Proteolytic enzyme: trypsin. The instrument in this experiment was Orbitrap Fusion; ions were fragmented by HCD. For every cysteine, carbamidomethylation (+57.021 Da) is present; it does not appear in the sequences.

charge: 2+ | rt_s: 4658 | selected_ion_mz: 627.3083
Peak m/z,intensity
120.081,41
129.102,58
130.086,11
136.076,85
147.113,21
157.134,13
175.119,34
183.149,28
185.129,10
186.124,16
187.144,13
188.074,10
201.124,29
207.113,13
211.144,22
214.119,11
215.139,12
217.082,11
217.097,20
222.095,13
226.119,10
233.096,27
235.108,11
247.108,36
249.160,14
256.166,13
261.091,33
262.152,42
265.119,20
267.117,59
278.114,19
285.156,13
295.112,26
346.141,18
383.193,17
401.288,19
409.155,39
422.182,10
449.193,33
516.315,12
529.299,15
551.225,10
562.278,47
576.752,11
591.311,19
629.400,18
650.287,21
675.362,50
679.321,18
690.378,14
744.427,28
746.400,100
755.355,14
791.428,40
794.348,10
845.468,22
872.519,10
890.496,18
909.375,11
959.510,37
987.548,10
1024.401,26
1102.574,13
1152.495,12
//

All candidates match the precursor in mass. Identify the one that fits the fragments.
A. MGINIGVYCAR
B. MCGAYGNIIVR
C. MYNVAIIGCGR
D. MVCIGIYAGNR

Pick C, MYNVAIIGCGR. Matched b and y ion counts: 1 for A, 1 for B, 9 for C and 1 for D.

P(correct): 99%
Assigned peaks:
* 175.119 = y1+
* 449.193 = y4+
* 562.278 = y5+
* 675.362 = y6+
* 746.400 = y7+
* 845.468 = y8+
* 959.510 = y9+
* 295.112 = b2+
* 409.155 = b3+
* 267.117 = a2+
* 285.156 = internal-NVA
* 136.076 = Y immonium
Probable co-eluting peptide: MELPIFKDDDKESCR, charge 3, m/z 628.29; its peaks: b2+ 261.091, y3+ 422.182, y4+ 551.225, y5+ 679.321, y6+ 794.348, y7+ 909.375, y8+ 1024.401, y9+ 1152.495